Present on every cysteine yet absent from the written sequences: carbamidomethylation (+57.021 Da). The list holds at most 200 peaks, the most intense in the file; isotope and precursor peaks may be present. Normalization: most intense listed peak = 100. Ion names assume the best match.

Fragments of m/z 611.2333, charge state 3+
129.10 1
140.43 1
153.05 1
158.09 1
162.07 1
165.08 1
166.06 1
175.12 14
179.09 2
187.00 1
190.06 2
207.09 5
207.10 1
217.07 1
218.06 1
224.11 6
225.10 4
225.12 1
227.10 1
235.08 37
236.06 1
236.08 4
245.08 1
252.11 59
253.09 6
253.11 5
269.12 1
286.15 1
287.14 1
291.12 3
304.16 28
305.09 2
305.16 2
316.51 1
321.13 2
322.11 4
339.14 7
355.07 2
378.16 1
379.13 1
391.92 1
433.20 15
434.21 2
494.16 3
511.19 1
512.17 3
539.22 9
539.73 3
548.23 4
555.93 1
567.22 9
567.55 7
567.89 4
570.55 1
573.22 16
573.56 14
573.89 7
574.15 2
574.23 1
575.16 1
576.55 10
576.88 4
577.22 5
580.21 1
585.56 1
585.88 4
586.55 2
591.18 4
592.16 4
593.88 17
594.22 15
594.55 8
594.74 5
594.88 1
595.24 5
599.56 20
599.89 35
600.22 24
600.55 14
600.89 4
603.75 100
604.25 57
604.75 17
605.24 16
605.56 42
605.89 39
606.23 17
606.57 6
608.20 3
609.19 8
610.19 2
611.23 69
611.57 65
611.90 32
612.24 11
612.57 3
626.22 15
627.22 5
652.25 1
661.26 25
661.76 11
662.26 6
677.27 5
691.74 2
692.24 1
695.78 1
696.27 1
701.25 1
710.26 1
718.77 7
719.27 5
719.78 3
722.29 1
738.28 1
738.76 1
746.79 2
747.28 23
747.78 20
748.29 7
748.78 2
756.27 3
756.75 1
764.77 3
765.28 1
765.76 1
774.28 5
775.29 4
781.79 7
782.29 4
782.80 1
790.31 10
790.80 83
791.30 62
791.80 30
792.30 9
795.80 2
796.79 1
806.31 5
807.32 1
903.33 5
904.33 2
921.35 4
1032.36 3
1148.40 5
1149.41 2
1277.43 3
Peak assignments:
158.09 y1-NH3
175.12 y1
207.09 int HS-H2O
224.11 a2
225.10 int HS
225.12 a2 isotope
235.08 b2-NH3
236.08 b2-NH3 isotope
245.08 int DE
252.11 b2
253.11 b2 isotope
286.15 y2-H2O
287.14 y2-NH3
304.16 y2
305.16 y2 isotope
321.13 b3-H2O
322.11 b3-NH3
339.14 b3
433.20 y3
434.21 y3 isotope
494.16 b5-NH3
511.19 b5
539.22 y8++
539.73 y8++ isotope
548.23 y4
573.22 y14+++
573.56 y14+++ isotope
573.89 y14+++ 2nd isotope
594.74 y9-H2O++
595.24 y9-H2O++ isotope
603.75 y9++
604.25 y9++ isotope
604.75 y9++ 2nd isotope
605.24 p-H2O+++
605.56 p-NH3+++
605.89 p-NH3+++ isotope
606.23 p-NH3+++ 2nd isotope
606.57 p-NH3+++ 3rd isotope
608.20 b6-H2O
609.19 b6-NH3
611.23 p+++
611.57 p+++ isotope
611.90 p+++ 2nd isotope
612.24 p+++ 3rd isotope
626.22 b6
627.22 b6 isotope
661.26 y10++
661.76 y10++ isotope
662.26 y10++ 2nd isotope
677.27 y5
691.74 b12-NH3++
692.24 b12-NH3++ isotope
710.26 y11-NH3++
718.77 y11++
719.27 y11++ isotope
719.78 y11++ 2nd isotope
738.28 y12-H2O++
747.28 y12++
747.78 y12++ isotope
748.29 y12++ 2nd isotope
756.27 b13-NH3++
764.77 b13++
765.28 b13++ isotope
781.79 y13-H2O++
782.29 y13-H2O++ isotope
782.80 y13-H2O++ 2nd isotope
790.80 y13++
791.30 y13++ isotope
791.80 y13++ 2nd isotope
792.30 y13++ 3rd isotope
806.31 y6
807.32 y6 isotope
903.33 y7-H2O
904.33 y7-H2O isotope
921.35 y7
ID: NHSGN(+0.98)DERDEEDEER
Est. probability: 0.90
Modifications: deamidation on N5 | Mass error: -5.9 ppm | Matched intensity: 80% | Cleavages seen: 14 of 14 | Source protein: PHD finger protein 6 (PHF6, Q8IWS0) | Taxon: Homo sapiens

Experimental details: The sample was sourced from Homo sapiens. Conditions of this sample: strain: K562; treatment: none (nuclear proteome); extract: nuclear extract, FASP digest; method: label-free, SAX fractionation; fraction: SAX pH 3. The protease used was trypsin. How were the ions fragmented? By HCD.